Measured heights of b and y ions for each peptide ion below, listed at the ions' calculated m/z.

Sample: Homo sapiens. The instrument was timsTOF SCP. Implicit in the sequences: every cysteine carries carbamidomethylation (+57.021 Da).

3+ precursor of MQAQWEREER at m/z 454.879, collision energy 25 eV
260.106: 0.18 [b2]
295.156: 0.18 [y4++]
304.162: 0.10 [y2]
433.204: 0.03 [y3]
452.717: 0.15 [y6++]
516.747: 0.17 [y7++]
552.265: 1.00 [y8++]
589.305: 0.06 [y4]
616.294: 0.16 [y9++]

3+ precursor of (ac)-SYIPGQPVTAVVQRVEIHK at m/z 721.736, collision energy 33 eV
284.172: 0.31 [y2]
293.113: 0.79 [b2]
397.256: 0.18 [y3]
406.197: 0.36 [b3]
503.250: 0.29 [b4]
504.801: 0.34 [y8++]
738.438: 0.52 [y13++]
802.468: 0.30 [y14++]
830.978: 0.28 [y15++]
879.505: 1.00 [y16++]
936.047: 0.41 [y17++]
1008.595: 0.14 [y8]

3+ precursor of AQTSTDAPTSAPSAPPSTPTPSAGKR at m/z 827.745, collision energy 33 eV
301.151: 0.67 [b3]
549.799: 0.91 [y11++]
598.325: 0.88 [y12++]
604.257: 0.73 [b6]
633.844: 0.87 [y13++]
716.405: 0.96 [y7]
725.886: 0.88 [y15++]
772.347: 0.41 [b8]
903.971: 1.00 [y19++]
1047.527: 0.75 [y22++]
1215.549: 0.50 [b13]

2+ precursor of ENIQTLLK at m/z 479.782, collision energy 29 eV
373.281: 0.65 [y3]
474.329: 1.00 [y4]
485.235: 0.77 [b4]
602.387: 0.55 [y5]
715.471: 0.50 [y6]
829.514: 0.70 [y7]

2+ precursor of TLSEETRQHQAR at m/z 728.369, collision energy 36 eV
302.171: 0.61 [b3]
374.215: 0.73 [y3]
639.332: 1.00 [y5]
817.405: 0.90 [b7]
896.481: 0.90 [y7]
945.464: 0.36 [b8]
1082.522: 0.39 [b9]

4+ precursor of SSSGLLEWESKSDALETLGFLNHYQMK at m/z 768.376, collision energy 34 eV
278.153: 0.30 [y2]
319.125: 0.25 [b4]
406.212: 0.43 [y3]
432.209: 0.45 [b5]
467.234: 0.42 [y7++]
540.768: 0.51 [y8++]
545.293: 0.43 [b6]
569.275: 0.41 [y4]
569.279: 0.75 [y9++]
674.336: 0.35 [b7]
676.345: 0.48 [y11++]
706.334: 0.38 [y5]
739.344: 1.00 [b14++]
740.866: 0.51 [y12++]
797.408: 0.77 [y13++]
820.377: 0.30 [y6]
860.407: 0.31 [b16++]
860.415: 0.21 [b8]
890.440: 0.23 [y15++]
933.461: 0.23 [y7]
933.956: 0.32 [y16++]
967.473: 0.49 [b18++]
989.457: 0.48 [b9]
998.004: 0.24 [y17++]
1080.530: 0.12 [y8]
1137.551: 0.22 [y9]
1199.081: 0.53 [y20++]

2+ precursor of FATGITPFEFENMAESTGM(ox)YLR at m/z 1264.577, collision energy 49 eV
288.203: 1.00 [y2]
320.160: 0.60 [b3]
377.182: 0.38 [b4]
451.266: 0.91 [y3]
490.266: 0.60 [b5]
591.314: 0.41 [b6]
655.323: 0.34 [y5]
688.366: 0.64 [b7]
843.403: 0.23 [y7]
964.477: 0.06 [b9]
972.445: 0.60 [y8]

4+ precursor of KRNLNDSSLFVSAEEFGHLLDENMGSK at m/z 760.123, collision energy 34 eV
422.207: 0.97 [y4]
447.205: 0.72 [y8++]
458.236: 0.94 [b8++]
572.277: 1.00 [y10++]
588.312: 0.84 [b10++]
626.373: 0.54 [b5]
665.292: 0.46 [y6]
741.400: 0.83 [b6]
828.432: 0.49 [b7]
838.883: 0.65 [y15++]
882.399: 0.74 [y16++]
893.403: 0.66 [y8]
915.464: 0.31 [b8]
931.933: 0.66 [y17++]
1005.467: 0.49 [y18++]
1006.487: 0.48 [y9]
1129.582: 0.07 [b20++]

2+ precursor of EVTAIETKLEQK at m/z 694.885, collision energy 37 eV
330.166: 0.57 [b3]
401.203: 1.00 [b4]
404.214: 0.52 [y3]
514.287: 0.47 [b5]
517.298: 0.59 [y4]
643.330: 0.46 [b6]
645.393: 0.46 [y5]
746.441: 0.41 [y6]
875.483: 0.64 [y7]
985.556: 0.34 [b9]
988.567: 0.44 [y8]
1059.604: 0.88 [y9]
1160.652: 0.25 [y10]
1242.658: 0.14 [b11]

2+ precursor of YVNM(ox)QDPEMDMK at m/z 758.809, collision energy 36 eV
263.139: 1.00 [b2]
278.153: 0.49 [y2]
377.182: 0.86 [b3]
393.180: 0.81 [y3]
524.217: 0.53 [b4]
524.221: 0.49 [y4]
652.276: 0.58 [b5]
653.263: 0.69 [y5]
750.316: 0.75 [y6]
767.303: 0.57 [b6]
865.343: 0.76 [y7]
993.398: 0.32 [b8]
993.402: 0.31 [y8]
1140.437: 0.40 [y9]
1254.480: 0.69 [y10]

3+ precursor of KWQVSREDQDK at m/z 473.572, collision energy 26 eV
262.140: 0.49 [y2]
315.174: 0.41 [b5++]
315.182: 0.41 [b2]
390.198: 0.47 [y3]
439.204: 0.46 [y7++]
443.240: 0.61 [b3]
457.746: 0.82 [b7++]
488.738: 0.58 [y8++]
515.259: 0.51 [b8++]
542.309: 0.81 [b4]
552.768: 0.90 [y9++]
579.289: 0.47 [b9++]
629.341: 0.41 [b5]
634.268: 0.43 [y5]
636.802: 0.51 [b10++]
645.807: 1.00 [y10++]
790.369: 0.32 [y6]
877.401: 0.31 [y7]
976.469: 0.42 [y8]
1104.528: 0.04 [y9]

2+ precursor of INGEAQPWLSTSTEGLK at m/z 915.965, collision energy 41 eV
317.218: 0.61 [y3]
414.198: 0.46 [b4]
485.235: 0.43 [b5]
613.294: 1.00 [b6]
634.341: 0.41 [y6]
735.388: 0.40 [y7]
822.420: 0.34 [y8]
896.426: 0.51 [b8]
935.504: 0.52 [y9]
1009.510: 0.22 [b9]
1096.542: 0.20 [b10]
1218.636: 0.34 [y11]
1346.695: 0.16 [y12]

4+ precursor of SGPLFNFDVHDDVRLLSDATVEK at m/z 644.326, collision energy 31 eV
242.114: 0.43 [b3]
547.309: 0.66 [y5]
615.856: 0.39 [y11++]
672.796: 0.76 [b12++]
799.413: 0.71 [y14++]
906.460: 1.00 [y16++]
977.473: 0.48 [b9]